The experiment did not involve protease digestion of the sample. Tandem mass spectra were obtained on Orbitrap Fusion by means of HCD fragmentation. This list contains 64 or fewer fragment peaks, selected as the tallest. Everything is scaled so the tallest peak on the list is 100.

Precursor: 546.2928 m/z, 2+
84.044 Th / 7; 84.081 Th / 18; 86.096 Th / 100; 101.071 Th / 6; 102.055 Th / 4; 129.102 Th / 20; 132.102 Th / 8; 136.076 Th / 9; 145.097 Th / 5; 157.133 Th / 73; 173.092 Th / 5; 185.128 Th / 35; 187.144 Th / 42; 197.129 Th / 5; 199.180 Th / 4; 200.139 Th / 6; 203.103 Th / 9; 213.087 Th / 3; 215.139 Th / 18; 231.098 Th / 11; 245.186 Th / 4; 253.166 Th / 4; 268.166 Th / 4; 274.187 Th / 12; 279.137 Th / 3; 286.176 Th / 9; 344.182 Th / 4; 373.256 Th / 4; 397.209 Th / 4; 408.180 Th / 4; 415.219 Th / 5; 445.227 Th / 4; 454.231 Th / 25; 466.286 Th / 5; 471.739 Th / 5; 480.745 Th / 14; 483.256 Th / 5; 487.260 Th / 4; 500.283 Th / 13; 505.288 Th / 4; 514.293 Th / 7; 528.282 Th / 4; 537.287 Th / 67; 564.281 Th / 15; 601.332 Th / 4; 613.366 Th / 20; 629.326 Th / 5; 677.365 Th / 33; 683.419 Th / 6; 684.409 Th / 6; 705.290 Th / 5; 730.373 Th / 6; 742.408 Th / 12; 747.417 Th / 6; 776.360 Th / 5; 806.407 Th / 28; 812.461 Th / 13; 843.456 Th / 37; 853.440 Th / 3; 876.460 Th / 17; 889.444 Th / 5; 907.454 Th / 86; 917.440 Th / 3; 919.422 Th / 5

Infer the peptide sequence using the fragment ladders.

Given a precursor m/z of 546.2928 and a charge of 2+, the neutral mass equals 1090.571 Da.

y ions read from the C-terminal end; the starting point is water plus a proton (19.018):
y1 132.102: +113.084 = L/I
y2 279.137: +147.035 = M(+15.99)
y3 408.180: +129.043 = E
y4 564.281: +156.101 = R
y5 677.365: +113.084 = L/I
y6 806.407: +129.042 = E
y7 907.454: +101.047 = T
What is left from the last y ion to MH+: 184.12 = a gap that fits A + L/I (order open)

b-ion ladder, read starting at the N-terminus, from a single proton (1.007):
b2 185.128: +184.121 = a gap that fits A + L/I (order open)
b3 286.176: +101.048 = T
b4 415.219: +129.043 = E
b6 684.409: +269.190 = a gap that fits L/I + R (order open)
Interval from the last b ion to the full peptide (MH+ less H2O): 389.16 = a stretch of undetermined residues

Combined: [gap 184.121]TELREM[Oxidation]L. These steps give only the mass of each gap. L is written for L/I.

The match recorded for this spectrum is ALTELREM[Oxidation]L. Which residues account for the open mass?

Gap 184.121 -> AL (184.121)
Total: 1090.569 Da calculated, 1090.571 Da from the precursor.

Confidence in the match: 0.99
Fragment matches: Imm-E-H2O (84.044), Imm-L/I (86.096), Imm-E (102.055), y1 (132.102), a2 (157.133), b2 (185.128), internal-TE-CO (203.103), internal-TE-H2O (213.087), y2-CH4SO (215.139), internal-TE (231.098), b3-H2O (268.166), y2 (279.137), b3 (286.176), y3-CH4SO (344.182), b4-H2O (397.209), y3 (408.180), b4 (415.219), y7-H2O^2+ (445.227), y7^2+ (454.231), b8-H2O^2+ (471.739), b8^2+ (480.745), y4-CH4SO (500.283), precursor-CH4SO^2+ (514.293), internal-ELRE (528.282), precursor-H2O^2+ (537.287), y4 (564.281), y5-CH4SO (613.366), y5 (677.365), b6 (684.409), y6-CH4SO (742.408), y6 (806.407), y7-CH4SO (843.456), y7-H2O (889.444), y7 (907.454)